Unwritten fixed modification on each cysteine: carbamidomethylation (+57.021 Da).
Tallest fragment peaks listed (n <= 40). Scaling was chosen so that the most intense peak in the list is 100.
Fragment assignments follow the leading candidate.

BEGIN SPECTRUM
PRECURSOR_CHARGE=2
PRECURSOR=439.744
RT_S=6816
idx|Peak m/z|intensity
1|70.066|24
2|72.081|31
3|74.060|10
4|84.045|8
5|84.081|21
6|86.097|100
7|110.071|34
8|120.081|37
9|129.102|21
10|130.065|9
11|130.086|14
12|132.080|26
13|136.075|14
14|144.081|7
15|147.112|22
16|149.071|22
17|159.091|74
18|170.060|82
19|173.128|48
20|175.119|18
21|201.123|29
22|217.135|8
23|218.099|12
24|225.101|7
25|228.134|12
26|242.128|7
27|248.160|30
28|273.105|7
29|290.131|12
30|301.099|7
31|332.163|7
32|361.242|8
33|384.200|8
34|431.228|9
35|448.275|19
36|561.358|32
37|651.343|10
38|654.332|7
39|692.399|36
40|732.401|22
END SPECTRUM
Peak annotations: y1+ +K = 147.112, y2+ +T = 248.160, y3+ +L = 361.242, y4+ +S = 448.275, y5+ +L = 561.358, y6+ +M = 692.399, y1-H2O+ = 129.102, y1-NH3+ = 130.086, a2+ = 290.131, prec-NH3++ = 431.228, int MLS = 332.163, Imm-T = 74.060, Imm-K-NH3 = 84.081, Imm-L/I = 86.097, Imm-W = 159.091
Peptide call: WMLSLTK
P(correct): 99%
Calculated monoisotopic mass: 877.4732 Da; Explained intensity: 46%; Backbone bonds with an ion: 6 of 6; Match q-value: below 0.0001; From protein: 2',3'-cyclic-nucleotide 3'-phosphodiesterase (Cnp, P16330); Protein positions: 379-385; Observed mass: 877.473 Da; Order not fixed by the main ion series: none

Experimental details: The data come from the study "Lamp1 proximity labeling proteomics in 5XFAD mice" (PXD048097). The origin of the sample is Mus musculus. Recorded for this sample: treatment: proximity labeling with Lamp1 bait. The digestion used trypsin. Spectra were recorded on Q Exactive using HCD fragmentation.